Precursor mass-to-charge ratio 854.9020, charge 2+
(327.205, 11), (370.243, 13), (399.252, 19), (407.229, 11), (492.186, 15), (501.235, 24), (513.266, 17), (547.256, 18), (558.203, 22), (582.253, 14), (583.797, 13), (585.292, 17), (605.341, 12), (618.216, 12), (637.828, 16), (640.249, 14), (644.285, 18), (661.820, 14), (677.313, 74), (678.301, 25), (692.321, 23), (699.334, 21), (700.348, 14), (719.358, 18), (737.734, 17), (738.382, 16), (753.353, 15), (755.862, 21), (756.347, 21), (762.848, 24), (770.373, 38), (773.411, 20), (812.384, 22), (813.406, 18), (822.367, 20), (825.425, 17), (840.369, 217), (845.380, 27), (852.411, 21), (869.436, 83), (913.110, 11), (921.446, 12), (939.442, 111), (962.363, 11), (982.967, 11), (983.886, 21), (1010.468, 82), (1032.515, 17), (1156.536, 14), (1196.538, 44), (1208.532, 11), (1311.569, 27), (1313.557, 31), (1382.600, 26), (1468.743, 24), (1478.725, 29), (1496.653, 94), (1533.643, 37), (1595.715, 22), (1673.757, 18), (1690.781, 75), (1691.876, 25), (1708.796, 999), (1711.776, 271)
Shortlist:
1. LVNADGEAVYC[Carbamidomethyl]K[hydroxyisobutyryl]FH (90%)
Elemental formula: C76H113N19O24S
Precursor mass error: -1.9 ppm
Share of listed intensity explained: 62%
Bond coverage: 9 of 13
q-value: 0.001
Protein's organism: Mus musculus
Observed mass: 1707.789 Da
Termini: one end was not made by the enzyme
Stretches of unproven order: G6-E7, C11-H14
Ion assignments: 1708.796 is prec; 840.369 is y5; 939.442 is y6; 1496.653 is y12; 869.436 is b9; 1010.468 is y7; 677.313 is y4; 1196.538 is y9; 770.373 is b8; 1311.569 is y10; 1382.600 is y11; 1595.715 is y13; 852.411 is b9-NH3; 699.334 is b7; 513.266 is b5; 1032.515 is b10; 753.353 is b8-NH3; 327.205 is b3

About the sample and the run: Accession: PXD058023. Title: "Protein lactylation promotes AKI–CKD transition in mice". Taxonomy: Mus musculus. The peptides result from digestion with trypsin. Spectra from timsTOF Pro. Note that fragments of known charge are reported as if singly charged.